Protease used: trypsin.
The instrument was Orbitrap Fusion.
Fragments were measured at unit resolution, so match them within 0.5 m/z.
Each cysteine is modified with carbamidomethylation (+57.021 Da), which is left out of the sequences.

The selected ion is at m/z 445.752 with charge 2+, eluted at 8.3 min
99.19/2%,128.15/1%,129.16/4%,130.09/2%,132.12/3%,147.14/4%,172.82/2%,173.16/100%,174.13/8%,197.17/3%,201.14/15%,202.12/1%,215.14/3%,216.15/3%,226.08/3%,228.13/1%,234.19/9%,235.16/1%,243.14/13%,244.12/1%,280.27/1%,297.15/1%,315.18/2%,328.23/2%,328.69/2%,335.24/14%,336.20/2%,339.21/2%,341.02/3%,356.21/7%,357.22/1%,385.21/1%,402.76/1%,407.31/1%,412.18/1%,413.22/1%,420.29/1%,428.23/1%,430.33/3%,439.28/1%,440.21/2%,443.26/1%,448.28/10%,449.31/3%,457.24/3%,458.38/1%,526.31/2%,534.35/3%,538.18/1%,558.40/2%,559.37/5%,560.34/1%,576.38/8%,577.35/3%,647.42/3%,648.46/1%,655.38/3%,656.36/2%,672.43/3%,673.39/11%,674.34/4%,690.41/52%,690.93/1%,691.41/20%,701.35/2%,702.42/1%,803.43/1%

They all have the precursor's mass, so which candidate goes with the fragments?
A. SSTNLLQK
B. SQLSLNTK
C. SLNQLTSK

C fits best.

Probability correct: 99%
Ions assigned: [(129.16, "y1-H2O"), (147.14, "y1"), (173.16, "a2"), (201.14, "b2"), (234.19, "y2"), (335.24, "y3"), (430.33, "y4-H2O"), (448.28, "y4"), (449.31, "y4 M+1"), (558.40, "y5-H2O"), (559.37, "y5-NH3"), (560.34, "y5-NH3 M+1"), (576.38, "y5"), (577.35, "y5 M+1"), (672.43, "y6-H2O"), (673.39, "y6-NH3"), (674.34, "y6-NH3 M+1"), (690.41, "y6")]